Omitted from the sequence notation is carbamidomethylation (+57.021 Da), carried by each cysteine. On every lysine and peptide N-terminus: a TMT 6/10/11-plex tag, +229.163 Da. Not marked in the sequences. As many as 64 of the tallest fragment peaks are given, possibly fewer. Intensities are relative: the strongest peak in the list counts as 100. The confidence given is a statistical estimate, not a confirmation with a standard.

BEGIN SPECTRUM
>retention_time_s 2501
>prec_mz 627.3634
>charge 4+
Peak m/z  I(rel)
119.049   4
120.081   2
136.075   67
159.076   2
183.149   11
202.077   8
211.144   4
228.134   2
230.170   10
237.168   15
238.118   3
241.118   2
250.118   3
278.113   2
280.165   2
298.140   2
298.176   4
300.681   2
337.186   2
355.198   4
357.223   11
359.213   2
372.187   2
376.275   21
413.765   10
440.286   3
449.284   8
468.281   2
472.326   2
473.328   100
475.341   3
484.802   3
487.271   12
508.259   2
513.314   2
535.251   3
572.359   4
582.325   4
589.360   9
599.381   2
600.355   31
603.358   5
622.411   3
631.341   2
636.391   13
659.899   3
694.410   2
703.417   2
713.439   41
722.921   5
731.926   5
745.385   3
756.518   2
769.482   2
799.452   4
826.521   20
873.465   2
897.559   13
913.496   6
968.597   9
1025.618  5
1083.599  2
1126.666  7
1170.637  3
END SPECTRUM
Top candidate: EQILLAAGTPISGINYYPK, 0.99
Chemical formula: C111[13C]8H190N24[15N]2O32
Error: -0.1 ppm
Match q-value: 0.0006
Precursor neutral mass: 2505.424 Da
Order not fixed by the main ion series: P10-I11, G13-I14
Fragment annotation: y1 = 376.275 | y2 = 473.328 | y2^2 = 237.168 | y3 = 636.391 | y4 = 799.452 | y5 = 913.496 | y7 = 1083.599 | y8 = 1170.637 | b1 = 359.213 | b2 = 487.271 | b3 = 600.355 | b4 = 713.439 | b5 = 826.521 | b6 = 897.559 | b7 = 968.597 | b8 = 1025.618 | b9 = 1126.666 | a3 = 572.359 | internal GT = 159.076 | internal PI-CO = 183.149 | internal PI = 211.144 | internal IN = 228.134 | internal NY-CO = 250.118 | internal NY = 278.113 | internal PIS-H2O = 280.165 | internal PIS = 298.176 | internal PISG = 355.198 | internal SGIN = 372.187 | internal PISGI = 468.281 | internal PISGIN = 582.325 | immonium Y = 136.075 | intact tag = 230.170

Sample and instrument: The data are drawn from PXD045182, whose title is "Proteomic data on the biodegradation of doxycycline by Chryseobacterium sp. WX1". The analysed material came from Chryseobacterium sp. P567. Experimental condition: strain: WX1; material: cells; time: 24 h; medium: doxycycline degradation medium. Proteins were cut into peptides with trypsin. Data were collected with HCD fragmentation on Orbitrap Exploris 480.